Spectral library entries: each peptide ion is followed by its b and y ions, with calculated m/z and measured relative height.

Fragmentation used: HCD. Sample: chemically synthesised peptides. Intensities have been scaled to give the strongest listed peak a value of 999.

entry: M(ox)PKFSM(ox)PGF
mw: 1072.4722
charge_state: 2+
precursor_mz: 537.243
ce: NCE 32
ions:
  166.086: 160  # y1
  223.108: 60  # y2
  245.095: 50  # b2
  320.160: 999  # y3
  373.190: 50  # b3
  377.667: 210  # b6²⁺
  426.193: 40  # b7²⁺
  454.704: 110  # b8²⁺
  520.259: 30  # b4
  607.291: 110  # b5
  754.326: 589  # b6
  829.391: 20  # y7
  908.400: 50  # b8
  926.444: 50  # y8

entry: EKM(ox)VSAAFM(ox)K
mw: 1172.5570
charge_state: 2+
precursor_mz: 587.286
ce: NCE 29
ions:
  147.113: 360  # y1
  258.145: 370  # b2
  294.148: 370  # y2
  405.180: 220  # b3
  441.217: 300  # y3
  458.717: 70  # y8²⁺
  504.249: 70  # b4
  512.254: 280  # y4
  522.764: 270  # y9²⁺
  583.291: 300  # y5
  670.323: 999  # y6
  769.391: 719  # y7
  916.427: 709  # y8

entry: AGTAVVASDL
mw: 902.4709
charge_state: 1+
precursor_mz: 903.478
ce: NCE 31
ions:
  132.102: 20  # y1
  230.114: 120  # b3
  247.129: 70  # y2
  301.151: 589  # b4
  334.161: 120  # y3
  400.219: 999  # b5
  405.198: 70  # y4
  499.287: 310  # b6
  504.266: 120  # y5
  570.325: 120  # b7
  603.335: 30  # y6
  657.357: 30  # b8
  772.384: 20  # b9

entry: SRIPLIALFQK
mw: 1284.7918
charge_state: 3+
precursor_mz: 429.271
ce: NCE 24
ions:
  147.113: 30  # y1
  227.642: 140  # b4²⁺
  244.140: 20  # b2
  268.166: 40  # y4²⁺
  275.171: 60  # y2
  284.184: 50  # b5²⁺
  303.684: 30  # y5²⁺
  340.726: 40  # b6²⁺
  357.224: 270  # b3
  360.226: 40  # y6²⁺
  376.245: 60  # b7²⁺
  422.240: 290  # y3
  535.324: 280  # y4
  567.361: 999  # b5
  606.361: 709  # y5
  680.445: 210  # b6
  719.445: 180  # y6
  751.482: 110  # b7
  864.567: 10  # b8

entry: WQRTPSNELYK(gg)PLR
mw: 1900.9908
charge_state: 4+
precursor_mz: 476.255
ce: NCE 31
ions:
  175.119: 140  # y1
  193.132: 160  # y3²⁺
  286.651: 10  # b4²⁺
  288.203: 60  # y2
  314.200: 50  # y4²⁺
  315.145: 20  # b2
  385.256: 999  # y3
  395.732: 50  # y5²⁺
  435.714: 30  # b7²⁺
  500.236: 190  # b8²⁺
  556.778: 80  # b9²⁺
  572.294: 30  # b4
  627.394: 160  # y4
  638.309: 30  # b10²⁺
  756.379: 20  # b6
  790.457: 170  # y5
  870.422: 30  # b7
  903.541: 20  # y6
  999.464: 100  # b8
  1112.548: 60  # b9
  1275.612: 10  # b10

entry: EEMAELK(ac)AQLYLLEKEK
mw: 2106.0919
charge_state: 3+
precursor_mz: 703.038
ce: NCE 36
ions:
  147.113: 290  # y1
  259.092: 609  # b2
  276.155: 220  # y2
  390.133: 70  # b3
  404.250: 490  # y3
  518.308: 50  # y8²⁺
  533.293: 460  # y4
  617.856: 70  # y10²⁺
  646.377: 669  # y5
  702.909: 400  # y11²⁺
  759.461: 789  # y6
  823.972: 50  # y13²⁺
  859.490: 60  # y14²⁺
  922.524: 779  # y7
  1035.609: 559  # y8
  1163.667: 400  # y9
  1234.704: 999  # y10
  1404.810: 220  # y11

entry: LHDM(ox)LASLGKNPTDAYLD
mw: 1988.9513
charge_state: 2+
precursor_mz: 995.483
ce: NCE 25
ions:
  247.129: 90  # y2
  251.150: 300  # b2
  366.177: 110  # b3
  410.192: 40  # y3
  481.229: 40  # y4
  513.213: 80  # b4
  626.297: 170  # b5
  697.334: 320  # b6
  697.858: 50  # b13²⁺
  755.372: 280  # b14²⁺
  784.366: 100  # b7
  790.891: 460  # b15²⁺
  794.357: 250  # y7
  870.411: 20  # y16²⁺
  872.422: 999  # b16²⁺
  897.450: 290  # b8
  908.400: 70  # y8
  928.964: 849  # b17²⁺
  938.941: 80  # y17²⁺
  954.471: 130  # b9
  1036.495: 50  # y9
  1082.566: 110  # b10
  1093.516: 210  # y10
  1196.609: 150  # b11
  1206.600: 70  # y11
  1293.632: 150  # y12
  1364.669: 90  # y13
  1394.710: 30  # b13
  1477.753: 20  # y14
  1509.737: 50  # b14
  1580.774: 50  # b15
  1624.789: 30  # y15
  1739.816: 40  # y16

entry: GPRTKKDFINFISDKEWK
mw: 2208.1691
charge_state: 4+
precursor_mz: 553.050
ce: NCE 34
ions:
  147.113: 340  # y1
  155.081: 40  # b2
  295.668: 50  # y4²⁺
  311.183: 50  # b3
  333.192: 330  # y2
  334.714: 150  # b6²⁺
  353.182: 30  # y5²⁺
  386.552: 30  # b10³⁺
  392.227: 130  # b7²⁺
  396.698: 130  # y6²⁺
  412.230: 20  # b4
  435.575: 20  # b11³⁺
  453.240: 40  # y7²⁺
  462.235: 110  # y3
  465.761: 160  # b8²⁺
  502.281: 30  # b13³⁺
  522.303: 250  # b9²⁺
  526.774: 20  # y8²⁺
  540.325: 220  # b5
  579.325: 799  # b10²⁺
  583.796: 30  # y9²⁺
  590.330: 160  # y4
  626.335: 80  # b16³⁺
  640.338: 50  # y10²⁺
  652.859: 999  # b11²⁺
  668.420: 20  # b6
  705.357: 140  # y5
  709.401: 80  # b12²⁺
  713.872: 20  # y11²⁺
  771.385: 20  # y12²⁺
  783.447: 30  # b7
  792.389: 749  # y6
  810.431: 60  # b14²⁺
  905.473: 100  # y7
  930.516: 50  # b8
  1043.600: 40  # b9
  1052.541: 40  # y8
  1166.584: 30  # y9

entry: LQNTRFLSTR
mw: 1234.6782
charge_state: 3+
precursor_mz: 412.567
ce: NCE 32
ions:
  175.119: 210  # y1
  242.150: 50  # b2
  276.167: 30  # y2
  356.193: 20  # b3
  363.199: 150  # y3
  390.230: 30  # y6²⁺
  440.754: 90  # y7²⁺
  476.283: 100  # y4
  497.775: 899  # y8²⁺
  561.804: 999  # y9²⁺
  623.351: 130  # y5
  760.410: 10  # b6

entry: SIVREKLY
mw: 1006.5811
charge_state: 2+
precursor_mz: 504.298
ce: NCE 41
ions:
  182.081: 450  # y1
  201.123: 360  # b2
  295.165: 50  # y2
  300.192: 50  # b3
  357.219: 50  # b6²⁺
  413.761: 170  # b7²⁺
  456.293: 240  # b4
  585.336: 90  # b5
  708.404: 110  # y5
  713.430: 999  # b6
  807.472: 470  # y6
  826.515: 50  # b7